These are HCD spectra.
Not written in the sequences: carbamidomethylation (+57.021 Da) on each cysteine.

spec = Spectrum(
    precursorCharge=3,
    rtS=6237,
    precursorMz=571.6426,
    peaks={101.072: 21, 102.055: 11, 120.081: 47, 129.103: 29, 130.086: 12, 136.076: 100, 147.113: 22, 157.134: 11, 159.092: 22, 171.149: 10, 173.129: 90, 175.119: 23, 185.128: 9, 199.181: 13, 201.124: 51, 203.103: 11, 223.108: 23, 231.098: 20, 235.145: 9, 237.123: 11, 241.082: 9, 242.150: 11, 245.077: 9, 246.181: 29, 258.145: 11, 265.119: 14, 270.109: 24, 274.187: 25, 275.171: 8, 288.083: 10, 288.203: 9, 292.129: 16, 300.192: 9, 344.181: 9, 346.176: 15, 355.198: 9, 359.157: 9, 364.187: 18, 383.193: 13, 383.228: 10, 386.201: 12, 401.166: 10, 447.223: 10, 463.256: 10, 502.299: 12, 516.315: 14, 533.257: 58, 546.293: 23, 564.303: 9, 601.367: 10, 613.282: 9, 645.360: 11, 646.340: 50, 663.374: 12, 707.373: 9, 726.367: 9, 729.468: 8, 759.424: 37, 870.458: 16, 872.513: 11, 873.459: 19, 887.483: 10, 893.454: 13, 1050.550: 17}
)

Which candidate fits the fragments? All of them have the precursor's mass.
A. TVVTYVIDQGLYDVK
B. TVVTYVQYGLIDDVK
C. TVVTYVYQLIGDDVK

The peptide is TVVTYVYQLIGDDVK (C).

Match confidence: confident, 99%
Peaks accounted for:
- 136.076: immonium Y
- 173.129: a2
- 533.257: y5
- 201.124: b2
- 646.340: y6
- 759.424: y7
- 129.103: y1-H2O
- 246.181: y2
- 546.293: b5-H2O
- 147.113: y1
- 101.072: immonium Q
- 364.187: internal-VTY
- 1050.550: y9
- 292.129: internal-YQ
- 870.458: y8-NH3
- 346.176: internal-VTY-H2O
- 265.119: internal-TY
- 663.374: b6
- 130.086: y1-NH3
- 645.360: b6-H2O
- 242.150: internal-QL
- 237.123: internal-TY-CO
- 288.083: internal-GDD
- 383.228: b4-H2O
- 887.483: y8
- 463.256: internal-VVTY
- 401.166: internal-IGDD
- 300.192: b3
- 707.373: y12++
- 564.303: b5
- 344.181: y3-NH3